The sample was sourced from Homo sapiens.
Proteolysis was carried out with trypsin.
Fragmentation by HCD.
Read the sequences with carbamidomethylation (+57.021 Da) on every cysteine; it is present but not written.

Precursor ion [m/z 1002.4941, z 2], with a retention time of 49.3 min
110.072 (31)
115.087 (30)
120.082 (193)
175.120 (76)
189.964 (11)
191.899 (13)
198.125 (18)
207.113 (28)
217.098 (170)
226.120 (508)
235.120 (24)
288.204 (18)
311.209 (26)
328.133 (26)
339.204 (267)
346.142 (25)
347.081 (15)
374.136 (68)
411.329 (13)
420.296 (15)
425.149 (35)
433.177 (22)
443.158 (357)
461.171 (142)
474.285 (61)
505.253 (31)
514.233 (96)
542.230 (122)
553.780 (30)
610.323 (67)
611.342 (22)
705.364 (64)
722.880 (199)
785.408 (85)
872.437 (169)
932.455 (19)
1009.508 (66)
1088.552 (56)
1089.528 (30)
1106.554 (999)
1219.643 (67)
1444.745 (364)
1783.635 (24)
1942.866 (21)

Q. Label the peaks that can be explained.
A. y9 1106.554, int. PQ 226.120, y12 1444.745, b4-H2O 443.158, int. PQL 339.204, y12++ 722.880, F immonium 120.082, y7 872.437, b4 461.171, b5-H2O 542.230, y6 785.408, y1 175.120, b3 374.136, y10 1219.643, y10++ 610.323, y8 1009.508, y3 474.285, y9-H2O 1088.552, y8++ 505.253, H immonium 110.072, y9++ 553.780, y9-NH3 1089.528, a3 346.142, int. PH 235.120, a4 433.177, y4 611.342, int. PQ-CO 198.125, y2 288.204

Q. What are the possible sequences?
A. (-17.03)-QDFSVPQLPHSSSHWLR
Confidence: firm

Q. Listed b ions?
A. b3 and b4.

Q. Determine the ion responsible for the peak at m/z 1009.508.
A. At m/z 1009.508: y8, corresponding to the last 8 residues (HSSSHWLR), charge 1+.

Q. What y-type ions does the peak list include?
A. y1, y2, y3, y4, y6, y7, y8, y9, y10 and y12.

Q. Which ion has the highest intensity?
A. m/z: 1106.554 | Ion: y9 | Description: the last 9 residues (PHSSSHWLR), charge 1+